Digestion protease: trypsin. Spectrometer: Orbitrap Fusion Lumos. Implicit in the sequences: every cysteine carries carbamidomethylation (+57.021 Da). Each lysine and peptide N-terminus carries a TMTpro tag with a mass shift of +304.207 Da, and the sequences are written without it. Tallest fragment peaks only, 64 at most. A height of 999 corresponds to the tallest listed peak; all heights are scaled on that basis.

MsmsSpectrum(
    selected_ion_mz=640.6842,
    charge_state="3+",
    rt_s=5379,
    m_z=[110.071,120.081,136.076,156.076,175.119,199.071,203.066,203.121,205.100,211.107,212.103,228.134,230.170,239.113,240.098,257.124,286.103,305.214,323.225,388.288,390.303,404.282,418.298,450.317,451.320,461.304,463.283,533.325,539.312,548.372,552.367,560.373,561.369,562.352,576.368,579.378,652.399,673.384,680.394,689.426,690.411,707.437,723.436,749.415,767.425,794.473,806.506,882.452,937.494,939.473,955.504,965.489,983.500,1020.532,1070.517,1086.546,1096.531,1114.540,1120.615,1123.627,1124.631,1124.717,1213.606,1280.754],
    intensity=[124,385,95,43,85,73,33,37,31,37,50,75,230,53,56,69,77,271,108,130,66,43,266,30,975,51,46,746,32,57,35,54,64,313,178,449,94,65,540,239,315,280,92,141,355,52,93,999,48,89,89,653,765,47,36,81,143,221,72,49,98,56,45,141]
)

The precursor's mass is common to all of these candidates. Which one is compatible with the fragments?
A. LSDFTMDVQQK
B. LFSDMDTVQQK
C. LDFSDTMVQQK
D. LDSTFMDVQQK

(C)

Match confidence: 99%
Marked peaks:
- y1 +K, 451.320
- y2 +Q, 579.378
- y3 +Q, 707.437
- y4 +V, 806.506
- b1 +L, 418.298
- b2 +D, 533.325
- b3 +F, 680.394
- b4 +S, 767.425
- b5 +D, 882.452
- b6 +T, 983.500
- b7 +M, 1114.540
- b8 +V, 1213.606
- y2-H2O, 561.369
- y2-NH3, 562.352
- y3-H2O, 689.426
- y3-NH3, 690.411
- b4-H2O, 749.415
- b6-H2O, 965.489
- b7-H2O, 1096.531
- a1, 390.303
- a3, 652.399
- a6, 955.504
- a7, 1086.546
- SD internal, 203.066
- VQ internal, 228.134
- QQ internal, 257.124
- imm(F), 120.081
- whole tag, 305.214